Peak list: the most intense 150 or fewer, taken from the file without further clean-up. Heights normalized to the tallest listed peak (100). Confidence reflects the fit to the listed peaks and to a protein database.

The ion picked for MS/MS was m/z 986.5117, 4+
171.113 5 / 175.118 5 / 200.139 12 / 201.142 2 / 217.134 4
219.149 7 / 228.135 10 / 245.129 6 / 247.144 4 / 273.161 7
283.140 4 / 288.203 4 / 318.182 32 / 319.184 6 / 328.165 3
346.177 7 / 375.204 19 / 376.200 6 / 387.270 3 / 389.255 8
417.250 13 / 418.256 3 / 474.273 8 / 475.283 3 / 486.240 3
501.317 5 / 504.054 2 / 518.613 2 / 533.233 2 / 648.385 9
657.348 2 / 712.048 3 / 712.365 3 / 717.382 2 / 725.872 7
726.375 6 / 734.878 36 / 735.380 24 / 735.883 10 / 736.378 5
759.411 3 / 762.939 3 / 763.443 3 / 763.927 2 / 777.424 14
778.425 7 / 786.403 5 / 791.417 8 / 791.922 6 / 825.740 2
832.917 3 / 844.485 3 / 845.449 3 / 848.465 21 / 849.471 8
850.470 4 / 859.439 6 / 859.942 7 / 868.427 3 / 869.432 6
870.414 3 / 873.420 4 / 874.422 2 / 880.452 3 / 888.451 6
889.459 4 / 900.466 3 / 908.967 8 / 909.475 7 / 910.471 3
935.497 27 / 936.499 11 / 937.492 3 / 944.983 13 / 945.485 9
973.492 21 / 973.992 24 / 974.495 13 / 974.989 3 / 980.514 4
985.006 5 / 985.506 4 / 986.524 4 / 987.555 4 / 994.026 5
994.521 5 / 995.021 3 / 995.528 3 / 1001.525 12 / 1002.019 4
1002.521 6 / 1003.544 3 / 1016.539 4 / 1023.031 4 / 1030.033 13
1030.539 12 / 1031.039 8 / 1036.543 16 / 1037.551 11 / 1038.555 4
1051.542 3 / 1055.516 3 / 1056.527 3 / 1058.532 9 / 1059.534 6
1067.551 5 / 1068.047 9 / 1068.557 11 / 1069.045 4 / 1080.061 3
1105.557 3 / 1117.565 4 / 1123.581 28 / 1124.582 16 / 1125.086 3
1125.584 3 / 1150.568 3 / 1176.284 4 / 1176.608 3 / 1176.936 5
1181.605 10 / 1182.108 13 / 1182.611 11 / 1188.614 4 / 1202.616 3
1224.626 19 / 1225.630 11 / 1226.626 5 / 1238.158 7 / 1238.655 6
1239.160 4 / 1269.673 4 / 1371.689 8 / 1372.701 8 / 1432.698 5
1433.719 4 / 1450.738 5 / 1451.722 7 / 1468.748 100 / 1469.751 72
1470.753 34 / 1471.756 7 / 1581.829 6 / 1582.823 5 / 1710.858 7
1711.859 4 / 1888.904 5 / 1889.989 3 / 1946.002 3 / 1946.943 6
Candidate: [+57.0215]-AVFVPNASYSGPVKPSLSQFVELPFTSTSAEFNVLR
Match probability: 40%
Runners-up: none
Neutral mass: 3942.018 Da
Fragment ions: y1 175.118, a2 200.139, a2 iso1 201.142, internal PF-28 217.134, internal VF-28 219.149, b2 228.135, internal PF 245.129, internal VF 247.144, internal PNA 283.140, y2 288.203, internal PFT-18 328.165, internal PFT 346.177, b3 375.204, y3 387.270, b4 474.273, y4 501.317, internal PNASY 533.233, y5 648.385, y13-18^2 725.872, y13-18^2 iso1 726.375, y13^2 734.878, y13^2 iso1 735.380, y13^2 iso2 735.883, y13^2 iso3 736.378, y6-18 759.411, y6 777.424, y6 iso1 778.425, b15^2 786.403, y14^2 791.417, y14^2 iso1 791.922, y7 848.465, y7 iso1 849.471, y7 iso2 850.470, y8 935.497, y8 iso1 936.499, b19^2 994.026, b19^2 iso1 994.521, b19^2 iso2 995.021, b19^2 iso3 995.528, y9 1036.543, y9 iso1 1037.551, y9 iso2 1038.555, b20-18^2 1058.532, b20^2 1067.551, b20^2 iso1 1068.047, b20^2 iso2 1068.557, y10-18 1105.557, y10 1123.581, y10 iso1 1124.582, y10 iso2 1125.584, b11 1150.568, b22^2 1181.605, b22^2 iso1 1182.108, b22^2 iso2 1182.611, y11 1224.626, y11 iso1 1225.630, y11 iso2 1226.626, b23^2 1238.158, b23^2 iso1 1238.655, b23^2 iso2 1239.160, y12 1371.689, y12 iso1 1372.701, y13-18 1450.738, y13-17 1451.722, y13 1468.748, y13 iso1 1469.751, y13 iso2 1470.753, y13 iso3 1471.756, y14 1581.829, y14 iso1 1582.823, y15 1710.858, y15 iso1 1711.859

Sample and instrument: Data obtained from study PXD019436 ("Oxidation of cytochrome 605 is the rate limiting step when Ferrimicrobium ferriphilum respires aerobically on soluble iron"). Sample source (organism): Ferrimicrobium acidiphilum DSM 19497. Experimental condition: strain: DSM 19497; material: cells. Protease for the digest: trypsin. Setup: Orbitrap Fusion, HCD.